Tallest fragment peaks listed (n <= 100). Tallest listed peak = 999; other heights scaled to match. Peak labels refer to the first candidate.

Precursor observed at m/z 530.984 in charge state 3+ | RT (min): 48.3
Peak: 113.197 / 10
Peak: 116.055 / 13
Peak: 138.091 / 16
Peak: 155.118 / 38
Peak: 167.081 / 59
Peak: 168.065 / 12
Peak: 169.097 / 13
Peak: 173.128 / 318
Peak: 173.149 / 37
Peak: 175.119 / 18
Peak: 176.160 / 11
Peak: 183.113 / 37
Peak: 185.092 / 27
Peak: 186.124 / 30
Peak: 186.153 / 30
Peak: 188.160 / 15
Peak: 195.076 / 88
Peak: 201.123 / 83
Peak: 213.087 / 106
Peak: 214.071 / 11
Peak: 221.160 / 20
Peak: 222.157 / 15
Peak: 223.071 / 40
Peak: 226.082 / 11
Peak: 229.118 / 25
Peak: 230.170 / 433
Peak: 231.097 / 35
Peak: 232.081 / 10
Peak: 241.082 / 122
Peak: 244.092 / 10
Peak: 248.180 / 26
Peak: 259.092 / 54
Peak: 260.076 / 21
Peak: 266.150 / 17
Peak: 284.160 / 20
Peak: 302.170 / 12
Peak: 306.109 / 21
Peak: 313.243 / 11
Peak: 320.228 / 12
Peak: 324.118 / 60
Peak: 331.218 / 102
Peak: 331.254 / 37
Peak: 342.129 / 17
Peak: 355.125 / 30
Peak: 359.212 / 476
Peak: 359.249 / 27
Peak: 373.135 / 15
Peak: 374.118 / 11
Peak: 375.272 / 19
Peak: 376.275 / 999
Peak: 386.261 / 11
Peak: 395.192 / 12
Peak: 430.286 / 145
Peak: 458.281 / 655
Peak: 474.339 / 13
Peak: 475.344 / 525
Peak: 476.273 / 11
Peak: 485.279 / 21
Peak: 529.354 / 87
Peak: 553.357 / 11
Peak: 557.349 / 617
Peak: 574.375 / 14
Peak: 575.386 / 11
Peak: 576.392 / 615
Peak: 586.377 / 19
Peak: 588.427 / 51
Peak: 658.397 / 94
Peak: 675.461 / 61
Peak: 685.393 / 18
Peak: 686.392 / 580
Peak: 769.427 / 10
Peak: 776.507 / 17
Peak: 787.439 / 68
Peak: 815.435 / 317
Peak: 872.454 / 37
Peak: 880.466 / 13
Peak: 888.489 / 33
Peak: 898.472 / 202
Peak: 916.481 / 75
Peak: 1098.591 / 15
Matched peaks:
y1	376.275
y2	475.344
y3	576.392
y4	675.461
y5	776.507
b1	359.212
b2	458.281
b3	557.349
b4	686.392
b5	815.435
b6	916.481
y1-NH3	359.249
b6-H2O	898.472
b8-H2O	1098.591
a1	331.218
a2	430.286
a3	529.354
a4	658.397
a5	787.439
a6	888.489
int. TV-CO	173.128
int. TV-H2O	183.113
int. TV	201.123
int. ET-H2O	213.087
int. VE	229.118
int. ET	231.097
int. EE-H2O	241.082
int. EE	259.092
int. TVT-H2O	284.160
int. TVT	302.170
whole tag	230.170
Peptide call: (+229.16)-EVVEETVTVK(+229.16)
Probability correct: 99%
Also possible: n/a
Formula: C65[13C]8H125N13[15N]2O23
Monoisotopic mass: 1589.9282 Da
Intensity explained: 87%
Bonds covered: 9 of 9
Taxon: Pisum sativum
Residues whose order the peaks leave open: none

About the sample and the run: The sample was taken from Lathyrus oleraceus subsp. oleraceus. Recorded for this sample: material: seed protein isolate. The proteins underwent trypsin digestion. Setup: Q Exactive, HCD.